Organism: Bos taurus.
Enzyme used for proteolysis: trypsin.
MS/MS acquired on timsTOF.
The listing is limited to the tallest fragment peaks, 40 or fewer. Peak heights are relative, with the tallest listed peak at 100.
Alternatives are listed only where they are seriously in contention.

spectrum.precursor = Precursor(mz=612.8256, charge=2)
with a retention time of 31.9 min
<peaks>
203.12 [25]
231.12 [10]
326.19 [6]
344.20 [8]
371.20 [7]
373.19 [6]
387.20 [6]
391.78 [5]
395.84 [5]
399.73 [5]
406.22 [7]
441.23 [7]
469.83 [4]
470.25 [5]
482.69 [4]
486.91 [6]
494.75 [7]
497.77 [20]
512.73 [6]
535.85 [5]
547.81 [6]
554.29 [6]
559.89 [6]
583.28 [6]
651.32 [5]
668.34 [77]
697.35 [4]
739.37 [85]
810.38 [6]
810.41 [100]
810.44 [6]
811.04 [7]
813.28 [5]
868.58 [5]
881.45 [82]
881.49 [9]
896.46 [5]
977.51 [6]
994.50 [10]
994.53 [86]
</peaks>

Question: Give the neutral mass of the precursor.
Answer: (m/z − 1.00728) × 2 = 1223.637 Da.

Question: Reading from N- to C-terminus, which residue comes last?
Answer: The residue is arginine (R).

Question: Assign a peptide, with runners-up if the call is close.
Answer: MVLAAAGGLEHR (almost certain, 99%)

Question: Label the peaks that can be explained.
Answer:
a2: 203.12
b2: 231.12
b3-H2O: 326.19
b3: 344.20
y3: 441.23
y10^2+: 497.77
y4: 554.29
y6-NH3: 651.32
y6: 668.34
y7: 739.37
y8: 810.41
y9: 881.45
y10-NH3: 977.51
y10: 994.53